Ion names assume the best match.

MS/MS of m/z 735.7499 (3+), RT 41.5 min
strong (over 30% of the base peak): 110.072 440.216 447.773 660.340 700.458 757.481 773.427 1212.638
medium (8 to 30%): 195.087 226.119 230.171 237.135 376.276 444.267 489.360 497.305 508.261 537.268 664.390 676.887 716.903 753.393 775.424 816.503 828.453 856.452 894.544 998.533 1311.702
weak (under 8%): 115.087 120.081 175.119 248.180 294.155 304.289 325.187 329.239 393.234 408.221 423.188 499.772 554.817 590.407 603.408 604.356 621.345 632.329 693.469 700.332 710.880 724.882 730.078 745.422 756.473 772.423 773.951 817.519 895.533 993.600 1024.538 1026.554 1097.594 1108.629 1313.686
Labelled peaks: {"y1 +K[TMT6plex]": 376.276, "y2 +L": 489.360, "y3 +N": 603.408, "y4 +P": 700.458, "y5 +G": 757.481, "y6 +H": 894.544, "y6++": 447.773, "y7 +V": 993.600, "y7++": 497.305, "y8 +D": 1108.629, "y8++": 554.817, "y9++ +V": 604.356, "y11++ +PQ": 716.903, "b1 +[TMT6plex]-V": 329.239, "b2 +D": 444.267, "b4 +TD": 660.340, "b5 +I": 773.427, "b7 +PQ": 998.533, "b8 +V": 1097.594, "b9 +D": 1212.638, "b10 +V": 1311.702, "b11++ +H": 724.882, "b12++ +G": 753.393, "p-NH3+++": 730.078, "int HG": 195.087, "int PQ": 226.119, "int VH": 237.135, "int VHG": 294.155, "int PQV": 325.187, "int PQVD": 440.216, "H immonium": 110.072, "tag ion": 230.171}
Leading candidate: [TMT6plex]-VDTDIPQVDVHGPNLK[TMT6plex]
Est. probability: 0.99
Mods: a TMT 6/10/11-plex tag on the N-terminus and a TMT 6/10/11-plex tag on K16
Calculated monoisotopic mass: 2204.2207 Da
Intensity explained: 75%
Source protein: AHNAK nucleoprotein (Ahnak, A0ABK0LFP9)
Taxon: Rattus norvegicus
Residues the ladder does not order: T3-D4, P6-Q7

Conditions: Sampled organism(s): Rattus norvegicus. The sample: material: adenohypophysis; multiplexed conditions: negative control and GnRH (gonadorelin) treated. The digesting enzyme was trypsin. Instrument: Q Exactive HF; fragmentation: HCD.